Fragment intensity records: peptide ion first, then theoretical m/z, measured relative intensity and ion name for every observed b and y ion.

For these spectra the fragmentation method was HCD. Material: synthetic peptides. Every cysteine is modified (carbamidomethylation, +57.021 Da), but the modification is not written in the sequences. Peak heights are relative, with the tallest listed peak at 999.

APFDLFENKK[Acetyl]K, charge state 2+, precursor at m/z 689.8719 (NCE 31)
[147.113,90] y1
[169.097,310] b2
[316.166,80] b3
[317.218,200] y2
[418.237,40] y6^2
[431.193,270] b4
[445.313,70] y3
[474.779,60] y7^2
[532.293,80] y8^2
[544.277,110] b5
[559.356,160] y4
[605.827,210] y9^2
[616.819,40] b10^2
[654.353,999] y10^2
[688.399,220] y5
[691.345,40] b6
[820.388,30] b7
[835.467,509] y6
[948.551,300] y7
[1062.526,40] b9
[1063.578,390] y8
[1210.647,410] y9
[1232.631,50] b10
[1307.699,20] y10

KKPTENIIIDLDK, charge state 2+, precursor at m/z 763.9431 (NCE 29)
[147.113,80] y1
[257.197,350] b2
[262.140,100] y2
[375.224,110] y3
[462.779,10] b8^2
[490.251,90] y4
[576.835,40] b10^2
[584.340,30] b5
[603.335,80] y5
[635.848,490] y11^2
[690.890,80] b12^2
[699.896,440] y12^2
[716.419,80] y6
[811.467,30] b7
[829.503,10] y7
[924.551,60] b8
[943.546,40] y8
[1037.635,50] b9
[1072.589,40] y9
[1152.662,90] b10
[1173.636,50] y10
[1265.746,40] b11
[1270.689,999] y11
[1380.773,40] b12
[1398.784,20] y12

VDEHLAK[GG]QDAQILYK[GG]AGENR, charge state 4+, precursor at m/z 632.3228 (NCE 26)
[175.119,40] y1
[215.103,70] b2
[273.635,30] y5^2
[289.162,110] y2
[344.145,20] b3
[394.704,200] y6^2
[418.204,70] y3
[454.235,160] b7^2
[475.226,699] y4
[476.236,330] y7^2
[481.204,50] b4
[518.265,100] b8^2
[532.778,120] y8^2
[546.263,999] y5
[575.778,140] b9^2
[589.320,100] y9^2
[594.288,120] b5
[611.297,110] b10^2
[621.322,50] y14^3
[645.001,20] y15^3
[653.349,80] y10^2
[661.009,70] b15^3
[665.325,180] b6
[675.326,310] b11^2
[682.696,30] y16^3
[684.688,40] b16^3
[688.868,70] y11^2
[728.382,40] y17^3
[731.868,370] b12^2
[746.381,150] y12^2
[771.396,60] y18^3
[788.401,559] y6
[809.739,180] y19^3
[810.410,220] y13^2
[869.942,250] b14^2
[907.463,60] b7
[951.464,290] y7
[1064.548,140] y8
[1150.549,20] b9
[1177.632,50] y9
[1221.586,20] b10

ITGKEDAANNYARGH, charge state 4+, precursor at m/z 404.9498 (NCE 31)
[156.077,210] y1
[213.098,90] y2
[215.139,130] b2
[220.622,40] y4^2
[302.154,160] y5^2
[359.175,130] y6^2
[369.199,180] y3
[416.196,200] y7^2
[440.236,999] y4
[449.213,70] y12^3
[451.715,150] y8^2
[468.220,150] y13^3
[487.234,120] y9^2
[501.903,190] y14^3
[544.747,110] y10^2
[603.300,609] y5
[609.268,200] y11^2
[673.316,260] y12^2
[701.827,50] y13^2
[717.343,370] y6
[786.399,20] b8
[831.386,230] y7
[902.423,90] y8

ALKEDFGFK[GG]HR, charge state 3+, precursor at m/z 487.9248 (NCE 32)
[156.593,120] y2^2
[175.119,370] y1
[185.128,160] b2
[277.662,90] y3^2
[312.178,549] y2
[313.223,20] b3
[351.196,180] y4^2
[379.706,230] y5^2
[442.266,60] b4
[453.241,490] y6^2
[510.754,210] y7^2
[554.316,490] y3
[557.293,150] b5
[575.275,450] y8^2
[639.323,999] y9^2
[695.865,60] y10^2
[701.384,210] y4
[704.361,20] b6
[758.406,410] y5
[761.383,50] b7
[905.474,200] y6
[908.451,10] b8
[1020.501,190] y7
[1149.544,160] y8

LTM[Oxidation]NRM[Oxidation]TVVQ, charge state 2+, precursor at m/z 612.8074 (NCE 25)
[147.076,999] y1
[215.139,70] b2
[246.145,979] y2
[345.213,40] y3
[362.174,10] b3
[440.704,190] b7^2
[446.261,10] y4
[490.239,609] b8^2
[505.742,70] y8^2
[539.773,410] b9^2
[556.265,60] y9^2
[593.296,10] y5
[632.318,30] b5
[749.397,20] y6
[779.354,30] b6
[863.440,70] y7
[880.402,100] b7
[979.470,879] b8
[1010.476,90] y8
[1078.538,779] b9
[1111.523,10] y9

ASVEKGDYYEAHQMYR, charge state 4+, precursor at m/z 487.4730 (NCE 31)
[159.076,270] b2
[175.119,150] y1
[258.145,50] b3
[299.144,70] y4^2
[338.182,100] y2
[367.674,380] y5^2
[403.192,310] y6^2
[467.714,150] y7^2
[469.223,300] y3
[520.901,340] y12^3
[549.245,290] y8^2
[563.916,140] y13^3
[591.591,10] b15^3
[596.939,220] y14^3
[597.281,999] y4
[625.949,410] y15^3
[630.777,280] y9^2
[687.331,60] b7
[688.290,90] y10^2
[716.801,859] y11^2
[734.340,440] y5
[780.849,609] y12^2
[805.377,410] y6
[845.370,250] y13^2
[850.394,50] b8
[934.420,260] y7
[1097.483,130] y8
[1142.500,40] b10
[1260.547,40] y9
[1432.595,30] y11

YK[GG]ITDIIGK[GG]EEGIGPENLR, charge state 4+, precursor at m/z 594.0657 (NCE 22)
[136.074,40] immonium Y
[175.119,30] y1
[288.203,30] y2
[314.674,280] y5^2
[343.185,430] y6^2
[368.187,20] b5^2
[399.727,30] y7^2
[402.246,30] y3
[406.208,40] b2
[424.729,60] b6^2
[428.238,10] y8^2
[481.271,60] b7^2
[509.270,80] y13^3
[509.782,20] b8^2
[519.293,40] b3
[531.289,60] y4
[546.965,20] y14^3
[557.280,20] y10^2
[582.640,20] b14^3
[585.307,20] y15^3
[628.341,260] y5
[630.851,10] b9^2
[678.349,80] y11^2
[685.363,410] y6
[695.372,30] b10^2
[706.860,999] y12^2
[735.367,250] b5
[759.894,30] b11^2
[763.402,310] y13^2
[788.404,290] b12^2
[798.447,80] y7
[819.944,20] y14^2
[844.946,170] b13^2
[848.451,699] b6
[855.468,40] y8
[873.457,80] b14^2
[961.535,110] b7
[1113.553,30] y10

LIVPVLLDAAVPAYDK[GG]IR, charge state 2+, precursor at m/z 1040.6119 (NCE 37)
[175.119,70] y1
[227.175,290] b2
[326.244,20] b3
[423.297,190] b4
[522.365,30] b5
[530.341,250] y3
[635.449,20] b6
[645.368,30] y4
[808.431,20] y5
[879.468,30] y6
[976.521,999] y7
[1075.589,250] y8
[1146.627,260] y9
[1217.664,370] y10
[1332.691,360] y11
[1445.775,270] y12
[1558.859,130] y13
[1657.927,20] y14
[1754.980,130] y15

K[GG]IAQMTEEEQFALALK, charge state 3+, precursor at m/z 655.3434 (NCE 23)
[147.113,470] y1
[260.197,390] y2
[331.234,609] y3
[356.229,290] b2
[394.210,300] b6^2
[395.745,110] y7^2
[427.266,120] b3
[444.318,410] y4
[458.731,150] b7^2
[515.355,569] y5
[523.253,330] b8^2
[524.787,160] y9^2
[555.325,340] b4
[587.774,400] b9^2
[589.309,90] y10^2
[639.832,90] y11^2
[651.803,350] b10^2
[662.424,999] y6
[686.365,589] b5
[705.353,80] y12^2
[725.338,210] b11^2
[760.856,320] b12^2
[787.413,450] b6
[790.482,909] y7
[804.901,90] y14^2
[817.398,260] b13^2
[852.917,230] b14^2
[861.443,70] y15^2
[909.459,120] b15^2
[916.456,490] b7
[919.525,779] y8
[1045.498,360] b8
[1048.567,669] y9
[1174.541,170] b9
[1177.610,330] y10
[1278.658,70] y11

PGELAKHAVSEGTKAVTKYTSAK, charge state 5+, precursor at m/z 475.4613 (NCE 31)
[147.113,490] y1
[155.081,240] b2
[218.150,210] y2
[284.124,569] b3
[285.150,220] y5^2
[305.182,400] y3
[366.217,100] y10^3
[367.203,170] b7^2
[397.208,280] b4
[399.721,100] y7^2
[399.899,90] y11^3
[402.722,350] b8^2
[406.230,999] y4
[418.907,340] y12^3
[449.256,160] y8^2
[452.256,300] b9^2
[468.245,340] b5
[469.253,130] b14^3
[484.774,260] y9^2
[490.931,140] y14^3
[495.772,180] b10^2
[525.954,90] b16^3
[547.633,230] y16^3
[548.822,190] y10^2
[559.637,130] b17^3
[569.293,999] y5
[588.804,170] b12^2
[593.320,360] y17^3
[596.340,250] b6
[602.335,220] b18^3
[627.856,330] y12^2
[639.328,140] b13^2
[692.378,170] y13^2
[697.388,529] y6
[735.894,989] y14^2
[785.428,230] y15^2
[798.436,270] y7
[820.946,120] y16^2
[968.541,190] y9